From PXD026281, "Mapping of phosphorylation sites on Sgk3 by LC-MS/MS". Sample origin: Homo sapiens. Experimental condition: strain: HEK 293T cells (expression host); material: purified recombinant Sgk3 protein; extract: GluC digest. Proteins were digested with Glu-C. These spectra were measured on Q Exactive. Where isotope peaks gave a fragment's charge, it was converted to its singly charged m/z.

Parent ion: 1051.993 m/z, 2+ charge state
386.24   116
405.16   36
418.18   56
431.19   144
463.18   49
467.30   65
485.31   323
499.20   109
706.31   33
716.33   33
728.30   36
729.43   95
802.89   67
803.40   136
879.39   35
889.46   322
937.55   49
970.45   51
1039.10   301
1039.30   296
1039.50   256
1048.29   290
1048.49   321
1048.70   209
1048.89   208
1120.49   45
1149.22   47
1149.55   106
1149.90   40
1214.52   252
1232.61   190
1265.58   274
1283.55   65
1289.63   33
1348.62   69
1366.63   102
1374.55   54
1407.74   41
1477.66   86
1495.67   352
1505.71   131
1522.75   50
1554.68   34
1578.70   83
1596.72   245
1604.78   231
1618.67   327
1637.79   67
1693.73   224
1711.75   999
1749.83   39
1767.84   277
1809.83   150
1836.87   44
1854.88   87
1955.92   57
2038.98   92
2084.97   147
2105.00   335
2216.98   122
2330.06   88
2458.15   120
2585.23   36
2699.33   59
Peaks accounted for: b4 386.24, PFC[Carbamidomethyl] internal 405.16, b5-H2O 467.30, b5 485.31, y4 499.20, b7 729.43, b15(2+) 802.89, b8 889.46, y11 1214.52, b11 1232.61, b12 1289.63, y12 1374.55, b14 1505.71, y14-CH4SO 1554.68, b15 1604.78, y14 1618.67, b16-H2O 1749.83, b16 1767.84, b17-H2O 1836.87, b17 1854.88, b18 1955.92
Rank 1: LGSKVPFC[Carbamidomethyl]PM[Oxidation]VGSEVYSTE
Assignment confidence: almost certain, 99%
Mods: carbamidomethylation on C8 and oxidation on M10 | Explained intensity: 31% | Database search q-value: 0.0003 | Protein match: RuvB-like 1 (RUVBL1, Q9Y265) | Position in protein: 87-105 | Protein's organism: Homo sapiens | Order taken from the database: L1-K4, P6-F7, P9-V11, S13-E14